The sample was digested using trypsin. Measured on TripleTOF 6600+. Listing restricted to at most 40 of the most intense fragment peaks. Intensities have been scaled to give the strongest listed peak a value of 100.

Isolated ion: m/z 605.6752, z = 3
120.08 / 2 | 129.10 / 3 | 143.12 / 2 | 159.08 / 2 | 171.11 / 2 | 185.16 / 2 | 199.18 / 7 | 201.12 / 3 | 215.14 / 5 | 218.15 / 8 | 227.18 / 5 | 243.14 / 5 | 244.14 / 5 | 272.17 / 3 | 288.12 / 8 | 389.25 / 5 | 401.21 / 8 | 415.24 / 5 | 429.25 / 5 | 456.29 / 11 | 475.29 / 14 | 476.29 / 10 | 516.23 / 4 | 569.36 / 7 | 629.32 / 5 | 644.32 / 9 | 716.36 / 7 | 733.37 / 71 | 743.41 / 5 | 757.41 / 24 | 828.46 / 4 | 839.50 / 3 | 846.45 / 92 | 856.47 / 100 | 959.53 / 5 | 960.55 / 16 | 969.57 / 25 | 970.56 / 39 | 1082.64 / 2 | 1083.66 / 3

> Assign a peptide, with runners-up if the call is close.
TGEIKDLVIIEESGIAK, 99%

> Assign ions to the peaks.
y1-H2O	129.10
b2	159.08
y2-NH3	201.12
y2	218.15
b3	288.12
b4	401.21
y5	475.29
b9-H2O^2	476.29
b6	644.32
y7	733.37
b7	757.41
y8-H2O	828.46
y8	846.45
b8	856.47
y9	959.53
b9	969.57
b10	1082.64

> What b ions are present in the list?
b2, b3, b4, b6, b7, b8, b9 and b10.

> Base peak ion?
m/z 856.47 is assigned as b8, that is, the first 8 residues (TGEIKDLV), charge 1+.